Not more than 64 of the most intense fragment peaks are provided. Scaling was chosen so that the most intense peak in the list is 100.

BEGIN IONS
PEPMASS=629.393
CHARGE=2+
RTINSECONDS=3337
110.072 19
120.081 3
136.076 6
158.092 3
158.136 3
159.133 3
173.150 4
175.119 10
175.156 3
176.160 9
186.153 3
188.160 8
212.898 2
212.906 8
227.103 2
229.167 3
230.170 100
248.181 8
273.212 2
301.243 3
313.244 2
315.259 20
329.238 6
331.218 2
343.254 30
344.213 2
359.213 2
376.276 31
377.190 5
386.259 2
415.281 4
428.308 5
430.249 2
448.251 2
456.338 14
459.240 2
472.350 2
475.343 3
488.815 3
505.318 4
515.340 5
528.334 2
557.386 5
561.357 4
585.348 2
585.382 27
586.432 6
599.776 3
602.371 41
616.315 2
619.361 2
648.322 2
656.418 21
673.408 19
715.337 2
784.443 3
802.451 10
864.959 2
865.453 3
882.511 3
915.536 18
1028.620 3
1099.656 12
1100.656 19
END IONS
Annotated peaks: internal PE 227.103, cleaved tag 230.170, a1+ 315.259, b1+ 343.254, y1+ 376.276, b2+ 456.338, y2+ 505.318, a3+ 557.386, y3-NH3+ 585.348, b3+ 585.382, y3+ 602.371, b4+ 656.418, y4+ 673.408, y5-H2O+ 784.443, y5+ 802.451, b6+ 882.511, y6+ 915.536
Top hit: [+229.1629]-ILEAPEK[+229.1629]
Confidence in the match: 0.99
Molecular formula: C52[13C]8H102N10[15N]2O16
Monoisotopic mass: 1256.7746 Da
Explained intensity: 63%
Measured neutral mass: 1256.771 Da
Order taken from the database: none

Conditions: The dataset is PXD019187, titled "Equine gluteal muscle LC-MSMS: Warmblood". Source organism: Equus caballus. Sample conditions: strain: Warmblood; material: gluteus medius muscle; mixed groups: myofibrillar myopathy and control horses in one TMT10 set; extract: RIPA buffer protein extract, tryptic peptides. Digest: trypsin. Acquisition was done on Q Exactive HF.